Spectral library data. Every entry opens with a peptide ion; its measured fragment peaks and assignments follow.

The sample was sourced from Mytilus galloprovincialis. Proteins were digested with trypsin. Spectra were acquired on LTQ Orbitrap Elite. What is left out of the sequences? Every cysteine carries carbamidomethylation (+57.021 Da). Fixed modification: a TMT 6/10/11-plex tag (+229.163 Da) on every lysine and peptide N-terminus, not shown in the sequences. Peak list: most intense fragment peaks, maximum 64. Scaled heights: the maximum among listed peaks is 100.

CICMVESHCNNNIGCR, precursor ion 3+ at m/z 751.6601
102.054; 5 <immonium E>
104.053; 9 <immonium M>
110.071; 95 <immonium H>
133.043; 14 <immonium C(cam)>
175.119; 9 <y1+>
197.104; 10 <SH-CO internal>
218.059; 5 <GC internal>
225.098; 10 <SH internal>
229.093; 6 <NN internal>
230.170; 12 <tag ion>
253.241; 22
255.261; 23
257.255; 15
261.268; 18
275.080; 5 <CN internal>
298.096; 6 <HC internal>
318.121; 6 <y2-NH3+>
362.204; 5 <a1+>
375.145; 8 <y3-NH3+>
390.201; 24 <b1+>
392.170; 13 <y3+>
475.290; 11 <a2+>
503.165; 6 <CNNN internal>
503.284; 47 <b2+>
505.253; 8 <y4+>
520.310; 5
572.305; 11
602.270; 6 <y5-NH3+>
619.296; 7 <y5+>
635.320; 10 <a3+>
662.312; 5
663.315; 82 <b3+>
703.345; 5
733.339; 15 <y6+>
766.361; 26 <a4+>
794.355; 98 <b4+>
796.351; 7
830.357; 10 <y7-NH3+>
847.384; 39 <y7+>
858.353; 6
865.423; 8 <a5+>
893.424; 42 <b5+>
916.402; 5
990.385; 22 <y8-NH3+>
994.466; 7 <a6+>
1007.414; 100 <y8+>
1009.405; 9
1018.371; 7
1022.466; 53 <b6+>
1024.460; 4
1081.497; 10 <a7+>
1091.484; 20 <b7-H2O+>
1109.500; 21 <b7+>
1127.432; 5
1144.471; 24 <y9+>
1214.475; 5 <y10-NH3+>
1231.504; 21 <y10+>
1343.522; 7 <y11-NH3+>
1360.544; 28 <y11+>
1459.598; 8
1757.956; 4
1809.394; 5
1918.231; 4
1972.181; 5
Posterior probability: 0.99